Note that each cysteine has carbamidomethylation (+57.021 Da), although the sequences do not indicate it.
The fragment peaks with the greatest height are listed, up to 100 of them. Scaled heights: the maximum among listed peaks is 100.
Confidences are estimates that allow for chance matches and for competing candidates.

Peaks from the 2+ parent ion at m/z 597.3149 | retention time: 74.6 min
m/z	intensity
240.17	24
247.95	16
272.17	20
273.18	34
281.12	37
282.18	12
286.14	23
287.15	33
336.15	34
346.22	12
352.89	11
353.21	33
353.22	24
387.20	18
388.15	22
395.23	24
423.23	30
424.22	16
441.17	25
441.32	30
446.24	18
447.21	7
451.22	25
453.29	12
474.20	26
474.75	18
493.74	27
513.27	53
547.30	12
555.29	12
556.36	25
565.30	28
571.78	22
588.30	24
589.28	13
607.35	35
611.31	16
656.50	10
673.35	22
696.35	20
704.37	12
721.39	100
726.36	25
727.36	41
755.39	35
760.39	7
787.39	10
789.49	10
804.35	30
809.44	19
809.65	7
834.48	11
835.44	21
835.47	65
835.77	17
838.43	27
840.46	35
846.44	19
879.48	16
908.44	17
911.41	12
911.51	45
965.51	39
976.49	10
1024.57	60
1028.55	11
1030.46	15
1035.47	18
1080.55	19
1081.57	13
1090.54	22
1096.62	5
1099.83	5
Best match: LDMLNLAFEK
Probability: 99%
PTMs: none
Formula: C54H88N12O16S
Cleavages seen: 6 of 9
From protein: Uncharacterized protein (Fjoh_4288, A5FBW9)
Residues: 180-189
Protein's organism: Flavobacterium johnsoniae
Ions assigned:
423.23: y3
607.35: y5
721.39: y6
834.48: y7
965.51: y8
1080.55: y9
704.37: y6-NH3
474.75: y8-NH3^2
588.30: precursor-H2O^2

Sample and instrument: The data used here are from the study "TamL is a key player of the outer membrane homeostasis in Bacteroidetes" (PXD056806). The sample is from Flavobacterium johnsoniae. Recorded for this sample: medium: CYE medium. enzyme=trypsin. Recorded on timsTOF Pro.